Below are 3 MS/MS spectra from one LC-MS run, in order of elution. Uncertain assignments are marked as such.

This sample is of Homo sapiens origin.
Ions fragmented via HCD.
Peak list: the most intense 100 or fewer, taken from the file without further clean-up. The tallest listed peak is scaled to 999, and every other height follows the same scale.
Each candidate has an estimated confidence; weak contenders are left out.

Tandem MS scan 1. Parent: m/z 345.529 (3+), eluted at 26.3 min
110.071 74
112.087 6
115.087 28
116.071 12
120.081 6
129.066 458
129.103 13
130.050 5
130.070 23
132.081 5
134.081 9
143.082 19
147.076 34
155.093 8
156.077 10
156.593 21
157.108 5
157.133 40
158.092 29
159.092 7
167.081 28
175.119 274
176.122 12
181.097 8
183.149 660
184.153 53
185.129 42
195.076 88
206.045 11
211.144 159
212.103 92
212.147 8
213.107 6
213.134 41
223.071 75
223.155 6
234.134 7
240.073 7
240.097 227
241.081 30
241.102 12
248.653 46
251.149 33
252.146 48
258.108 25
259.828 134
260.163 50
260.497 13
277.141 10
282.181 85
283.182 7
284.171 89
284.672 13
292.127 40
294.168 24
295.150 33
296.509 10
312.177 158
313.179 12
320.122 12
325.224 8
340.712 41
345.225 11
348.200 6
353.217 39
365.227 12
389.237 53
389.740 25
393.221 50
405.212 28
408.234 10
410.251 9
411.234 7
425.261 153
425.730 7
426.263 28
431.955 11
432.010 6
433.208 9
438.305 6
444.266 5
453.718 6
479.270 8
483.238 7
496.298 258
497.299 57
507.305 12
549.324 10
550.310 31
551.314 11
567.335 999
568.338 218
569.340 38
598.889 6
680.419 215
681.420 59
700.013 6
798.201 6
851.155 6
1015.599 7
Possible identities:
1. EQPIAALHR, probability 0.99
Labelled peaks:
- y1, 175.12
- y2, 312.18
- y2(2+), 156.59
- y3, 425.26
- y3(2+), 213.13
- y4, 496.30
- y4(2+), 248.65
- y5, 567.34
- y5(2+), 284.17
- y6, 680.42
- y6(2+), 340.71
- y7(2+), 389.24
- y7(3+), 259.83
- b2, 258.11
- y1-H2O, 157.11
- y1-NH3, 158.09
- y2-H2O, 294.17
- y2-NH3, 295.15
- y3-NH3, 408.23
- y4-NH3, 479.27
- y5-NH3, 550.31
- b2-H2O, 240.10
- b2-NH3, 241.08
- internal AA-CO, 115.09
- internal AA, 143.08
- internal IA-CO, 157.13
- internal PI-CO, 183.15
- internal IA, 185.13
- internal PI, 211.14
- internal LH-CO, 223.16
- internal LH, 251.15
- internal PIA, 282.18
- internal PIAA, 353.22
- internal AALH, 393.22
- immonium H, 110.07
- immonium R-NH3, 112.09
- y1 13C, 176.12
- internal PI-CO 13C, 184.15
- internal PI 13C, 212.15
- b2-H2O 13C, 241.10
- y7(3+) 13C, 260.16
- y7(3+) 13C2, 260.50
- internal PIA 13C, 283.18
- y5(2+) 13C, 284.67
- y2 13C, 313.18
- y7(2+) 13C, 389.74
- y3 13C, 426.26
- y4 13C, 497.30
- y5-NH3 13C, 551.31
- y5 13C, 568.34
- y5 13C2, 569.34
- y6 13C, 681.42

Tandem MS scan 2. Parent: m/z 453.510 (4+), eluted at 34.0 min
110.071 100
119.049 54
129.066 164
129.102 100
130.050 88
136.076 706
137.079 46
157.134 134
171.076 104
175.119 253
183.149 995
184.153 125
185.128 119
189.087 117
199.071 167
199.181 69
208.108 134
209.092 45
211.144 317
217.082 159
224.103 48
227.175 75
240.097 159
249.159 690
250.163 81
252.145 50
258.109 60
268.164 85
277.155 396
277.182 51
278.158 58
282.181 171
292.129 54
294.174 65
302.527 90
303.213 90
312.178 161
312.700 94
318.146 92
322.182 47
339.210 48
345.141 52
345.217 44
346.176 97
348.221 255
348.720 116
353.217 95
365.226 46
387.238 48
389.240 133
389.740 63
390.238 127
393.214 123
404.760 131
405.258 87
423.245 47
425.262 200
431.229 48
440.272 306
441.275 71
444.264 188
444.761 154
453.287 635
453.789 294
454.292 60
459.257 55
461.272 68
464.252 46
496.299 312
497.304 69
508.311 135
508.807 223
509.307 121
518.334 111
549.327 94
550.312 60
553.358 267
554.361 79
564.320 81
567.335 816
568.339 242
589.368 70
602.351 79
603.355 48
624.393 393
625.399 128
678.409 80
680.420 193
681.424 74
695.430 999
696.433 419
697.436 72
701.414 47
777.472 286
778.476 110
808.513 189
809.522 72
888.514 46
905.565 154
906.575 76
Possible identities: unknown

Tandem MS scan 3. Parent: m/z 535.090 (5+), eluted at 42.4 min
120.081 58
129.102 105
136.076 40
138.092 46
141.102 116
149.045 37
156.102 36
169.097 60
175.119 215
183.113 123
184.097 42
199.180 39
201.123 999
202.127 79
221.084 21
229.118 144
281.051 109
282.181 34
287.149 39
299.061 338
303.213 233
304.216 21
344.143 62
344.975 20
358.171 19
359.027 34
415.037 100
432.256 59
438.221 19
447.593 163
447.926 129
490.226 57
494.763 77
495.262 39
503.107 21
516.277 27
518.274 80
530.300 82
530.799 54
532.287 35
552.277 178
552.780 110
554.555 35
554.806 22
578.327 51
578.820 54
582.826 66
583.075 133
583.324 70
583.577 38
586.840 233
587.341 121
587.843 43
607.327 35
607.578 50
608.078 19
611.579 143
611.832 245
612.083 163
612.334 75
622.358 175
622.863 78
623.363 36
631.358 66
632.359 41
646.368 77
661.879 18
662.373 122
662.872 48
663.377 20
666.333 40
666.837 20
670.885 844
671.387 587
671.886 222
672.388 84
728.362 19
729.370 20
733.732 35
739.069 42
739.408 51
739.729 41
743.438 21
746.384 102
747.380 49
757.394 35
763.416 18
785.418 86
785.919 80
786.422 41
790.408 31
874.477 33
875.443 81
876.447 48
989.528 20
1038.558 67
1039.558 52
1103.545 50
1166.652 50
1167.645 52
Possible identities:
1. DLDLFRVDKGGDPALIRETQEKR, probability 0.99
Labelled peaks:
- y1, 175.12
- y2, 303.21
- y3, 432.26
- y6, 790.41
- y8(2+), 530.30
- y9(2+), 586.84
- y10(2+), 622.36
- y11(2+), 670.89
- y11(3+), 447.59
- y14(2+), 785.42
- y19(3+), 739.07
- b2, 229.12
- b3, 344.14
- b12(2+), 666.33
- y9-NH3(2+), 578.33
- y11-H2O(2+), 661.88
- y11-NH3(2+), 662.37
- a2, 201.12
- internal PA-CO, 141.10
- internal PA, 169.10
- internal PAL, 282.18
- internal DKGG, 358.17
- internal FRVD, 518.27
- internal DLFR, 532.29
- immonium F, 120.08
- a2 13C, 202.13
- y2 13C, 304.22
- y11(3+) 13C, 447.93
- y8(2+) 13C, 530.80
- y9(2+) 13C, 587.34
- y9(2+) 13C2, 587.84
- y10(2+) 13C, 622.86
- y10(2+) 13C2, 623.36
- y11-NH3(2+) 13C, 662.87
- y11-NH3(2+) 13C2, 663.38
- b12(2+) 13C, 666.84
- y11(2+) 13C, 671.39
- y11(2+) 13C2, 671.89
- y11(2+) 13C3, 672.39
- y19(3+) 13C, 739.41
- y14(2+) 13C, 785.92
- y14(2+) 13C2, 786.42